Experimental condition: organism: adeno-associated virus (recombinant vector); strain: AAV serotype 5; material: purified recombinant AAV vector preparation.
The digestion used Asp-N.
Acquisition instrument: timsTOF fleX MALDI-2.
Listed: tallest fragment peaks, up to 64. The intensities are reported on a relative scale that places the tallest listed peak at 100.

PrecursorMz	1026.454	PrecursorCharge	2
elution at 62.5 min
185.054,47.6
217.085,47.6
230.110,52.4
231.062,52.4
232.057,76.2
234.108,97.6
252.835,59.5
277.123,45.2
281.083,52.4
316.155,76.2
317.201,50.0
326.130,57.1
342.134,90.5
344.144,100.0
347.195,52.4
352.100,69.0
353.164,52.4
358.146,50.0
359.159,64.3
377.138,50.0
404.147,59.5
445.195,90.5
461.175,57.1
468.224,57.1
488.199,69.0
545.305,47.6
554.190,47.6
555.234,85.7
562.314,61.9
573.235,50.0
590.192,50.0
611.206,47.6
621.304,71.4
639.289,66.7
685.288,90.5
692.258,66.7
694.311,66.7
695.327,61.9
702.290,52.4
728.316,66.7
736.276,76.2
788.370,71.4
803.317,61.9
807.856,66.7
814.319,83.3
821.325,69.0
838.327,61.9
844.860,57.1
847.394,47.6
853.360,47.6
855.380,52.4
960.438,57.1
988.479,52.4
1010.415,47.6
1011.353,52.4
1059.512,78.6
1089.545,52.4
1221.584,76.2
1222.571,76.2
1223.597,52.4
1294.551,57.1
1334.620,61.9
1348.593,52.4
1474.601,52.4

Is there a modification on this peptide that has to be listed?
None to report.

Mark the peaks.
y2 +TN 234.11, y3 +L 347.20, y5 +KS 562.31, y10 1221.58, b2 +DD 231.06, b3 +I 344.14, b4 +T 445.20, b6 +QE 702.29, b14^2+ 853.36, b16^2+ +LT 960.44, y2-NH3 217.09, b3-H2O 326.13, b5-H2O 555.23, b7-NH3 814.32, b14-NH3^2+ 844.86, a3 316.16, internal TQE 359.16, internal TQEE 488.20

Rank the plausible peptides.
DDITQEEYGEFYKSLTN
Probability correct: 0.99

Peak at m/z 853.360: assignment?
The ion b14^2+ gives the peak at m/z 853.360; it corresponds to the first 14 residues (DDITQEEYGEFYKS), charge 2+.

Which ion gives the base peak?
The signal at m/z 344.144 corresponds to b3, namely the first 3 residues (DDI), charge 1+.